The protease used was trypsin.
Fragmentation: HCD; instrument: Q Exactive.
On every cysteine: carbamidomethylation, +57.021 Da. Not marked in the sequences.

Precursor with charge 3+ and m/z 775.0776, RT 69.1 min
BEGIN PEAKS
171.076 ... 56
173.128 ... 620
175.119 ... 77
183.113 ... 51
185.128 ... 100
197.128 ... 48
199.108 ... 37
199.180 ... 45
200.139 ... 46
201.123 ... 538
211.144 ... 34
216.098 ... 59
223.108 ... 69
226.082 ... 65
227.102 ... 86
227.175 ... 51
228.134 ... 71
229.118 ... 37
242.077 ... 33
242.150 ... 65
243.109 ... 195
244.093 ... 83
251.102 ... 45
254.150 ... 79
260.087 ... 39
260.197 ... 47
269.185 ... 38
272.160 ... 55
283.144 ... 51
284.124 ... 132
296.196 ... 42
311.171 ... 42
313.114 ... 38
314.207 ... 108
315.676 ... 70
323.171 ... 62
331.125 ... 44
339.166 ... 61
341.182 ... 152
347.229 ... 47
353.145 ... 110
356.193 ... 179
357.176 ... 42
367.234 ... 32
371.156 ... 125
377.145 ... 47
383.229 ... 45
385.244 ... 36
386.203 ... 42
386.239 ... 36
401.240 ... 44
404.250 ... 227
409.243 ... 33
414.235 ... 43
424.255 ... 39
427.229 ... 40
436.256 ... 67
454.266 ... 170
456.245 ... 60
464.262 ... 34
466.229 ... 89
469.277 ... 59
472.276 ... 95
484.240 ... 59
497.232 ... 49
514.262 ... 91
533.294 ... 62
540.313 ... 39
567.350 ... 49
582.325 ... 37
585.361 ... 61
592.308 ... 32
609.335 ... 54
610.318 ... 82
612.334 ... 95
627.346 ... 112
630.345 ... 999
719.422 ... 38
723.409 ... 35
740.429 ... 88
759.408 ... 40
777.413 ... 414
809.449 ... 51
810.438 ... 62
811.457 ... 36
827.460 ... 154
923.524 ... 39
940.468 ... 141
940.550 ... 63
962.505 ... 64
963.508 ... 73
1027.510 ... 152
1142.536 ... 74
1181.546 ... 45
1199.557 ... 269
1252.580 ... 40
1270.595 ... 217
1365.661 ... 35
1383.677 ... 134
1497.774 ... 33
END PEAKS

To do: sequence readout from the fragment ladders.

The precursor is at m/z 775.0776, its charge is 3+, and its neutral mass is 2322.211 Da.

Take water plus a proton (19.018) as the start and read the y series from the C-terminus:
y2 260.197: +241.179 = perhaps K + L/I (order unknown)
y3 347.229: +87.032 = S
y4 404.250: +57.021 = G
y5 533.294: +129.044 = E
y6 630.345: +97.051 = P
y7 777.413: +147.068 = F
y8 940.468: +163.055 = Y
y9 1027.510: +87.042 = S
y10 1142.536: +115.026 = D
y11 1199.557: +57.021 = G
y12 1270.595: +71.038 = A
y13 1383.677: +113.082 = L/I
Remaining mass between the last y ion and MH+: 939.54 = a stretch of undetermined residues

The b series is read from the N-terminus and starts from a proton (1.007):
b2 201.123: +200.116 = perhaps L/I + S, or T + V (order unknown)
b3 314.207: +113.084 = L/I
b4 401.240: +87.033 = S
b5 472.276: +71.036 = A
b6 585.361: +113.085 = L/I
b8 827.460: +242.099 = perhaps N + Q (order unknown)
b9 940.550: +113.090 = L/I

So far the sequence reads {200.116}LSAL{242.099}LLAGDSYFPEGS{241.179}, with masses in place of the unread parts. Each L may be isoleucine.

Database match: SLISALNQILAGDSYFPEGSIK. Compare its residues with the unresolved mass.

SL accounts for the 200.116 gap (calc. 200.116).
NQ accounts for the 242.099 gap (calc. 242.102).
IK accounts for the 241.179 gap (calc. 241.179).
The peptide's calculated mass is 2322.211 Da.

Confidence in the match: 99%
Assigned peaks: {"y6": 630.345, "a2": 173.128, "b2": 201.123, "y7": 777.413, "y11": 1199.557, "y4": 404.250, "y12": 1270.595, "internal NQ": 243.109, "internal LNQ": 356.193, "b5-H2O": 454.266, "b8": 827.460, "y9": 1027.510, "y8": 940.468, "y13": 1383.677, "internal PEG": 284.124, "internal PEGS": 371.156, "b3": 314.207, "internal AL": 185.128, "y6-H2O": 612.334, "b5": 472.276, "y9²⁺": 514.262, "internal PE": 227.102, "internal AGD": 244.093, "internal ISA-H2O": 254.150, "y10": 1142.536, "internal LN": 228.134, "y6²⁺": 315.676, "internal SY-CO": 223.108, "internal QI": 242.150, "b9": 940.550, "b8-NH3": 810.438, "y5": 533.294, "b6": 585.361, "internal PEGSI": 484.240, "internal LNQI": 469.277, "internal ISA": 272.160, "b2-H2O": 183.113, "b8-H2O": 809.449, "internal LI": 227.175, "b6-H2O": 567.350, "y3": 347.229, "y2": 260.197, "internal LN-CO": 200.139, "internal SY": 251.102, "y11-H2O": 1181.546, "b4-H2O": 383.229, "internal LI-CO": 199.180, "b4": 401.240, "internal AGDS": 331.125, "internal LAGD": 357.176, "b3-H2O": 296.196, "internal SALN": 386.203, "y7-H2O": 759.408, "internal ALNQ": 427.229, "y12-H2O": 1252.580, "internal GDS": 260.087, "b9-NH3": 923.524, "internal PE-CO": 199.108, "y4-H2O": 386.239, "internal LISA": 385.244, "y13-H2O": 1365.661, "internal GDS-H2O": 242.077}